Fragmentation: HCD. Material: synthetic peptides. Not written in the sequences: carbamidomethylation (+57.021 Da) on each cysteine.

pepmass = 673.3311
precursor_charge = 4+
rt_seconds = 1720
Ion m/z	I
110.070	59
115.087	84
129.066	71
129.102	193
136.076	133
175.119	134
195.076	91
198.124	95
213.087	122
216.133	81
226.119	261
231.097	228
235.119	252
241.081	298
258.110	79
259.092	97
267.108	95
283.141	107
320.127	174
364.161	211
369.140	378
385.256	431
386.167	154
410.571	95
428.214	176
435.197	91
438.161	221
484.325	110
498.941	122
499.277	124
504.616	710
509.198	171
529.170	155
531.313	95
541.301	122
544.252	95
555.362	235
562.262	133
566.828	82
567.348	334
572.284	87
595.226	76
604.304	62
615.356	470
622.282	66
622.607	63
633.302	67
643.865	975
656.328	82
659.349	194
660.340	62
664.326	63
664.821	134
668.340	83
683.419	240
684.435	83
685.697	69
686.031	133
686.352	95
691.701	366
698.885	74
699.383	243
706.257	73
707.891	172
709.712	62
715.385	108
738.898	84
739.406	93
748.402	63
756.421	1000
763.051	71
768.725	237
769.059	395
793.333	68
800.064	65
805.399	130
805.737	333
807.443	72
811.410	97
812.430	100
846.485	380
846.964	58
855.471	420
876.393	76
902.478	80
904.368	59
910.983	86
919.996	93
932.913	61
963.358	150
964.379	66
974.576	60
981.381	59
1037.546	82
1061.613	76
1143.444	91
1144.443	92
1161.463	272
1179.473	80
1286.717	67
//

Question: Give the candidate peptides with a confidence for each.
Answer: {"EEQCAPHEPTPQGPASKYQAVPLR": "99%"}

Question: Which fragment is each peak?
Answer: 175.12 = y1 | 385.26 = y3 | 484.33 = y4 | 555.36 = y5 | 683.42 = y6 | 846.49 = y7 | 974.58 = y8 | 1061.61 = y9 | 531.31 = y9^2 | 566.83 = y10^2 | 615.36 = y11^2 | 410.57 = y11^3 | 1286.72 = y12 | 643.87 = y12^2 | 707.89 = y13^2 | 756.42 = y14^2 | 504.62 = y14^3 | 855.47 = y16^2 | 920.00 = y17^2 | 659.35 = y18^3 | 691.70 = y19^3 | 715.39 = y20^3 | 768.73 = y21^3 | 811.41 = y22^3 | 259.09 = b2 | 981.38 = b8 | 1179.47 = b10 | 698.89 = y13-H2O^2 | 699.38 = y13-NH3^2 | 846.96 = y16-NH3^2 | 910.98 = y17-H2O^2 | 241.08 = b2-H2O | 369.14 = b3-H2O | 529.17 = b4-H2O | 963.36 = b8-H2O | 1161.46 = b10-H2O | 231.10 = a2 | 198.12 = int PQ-CO | 216.13 = int SK | 226.12 = int PQ | 235.12 = int PH | 258.11 = int EQ | 267.11 = int HE | 283.14 = int PQG | 364.16 = int PHE | 435.20 = int APHE | 562.26 = int PHEPT | 110.07 = immonium H | 136.08 = immonium Y | 769.06 = y21^3 M+1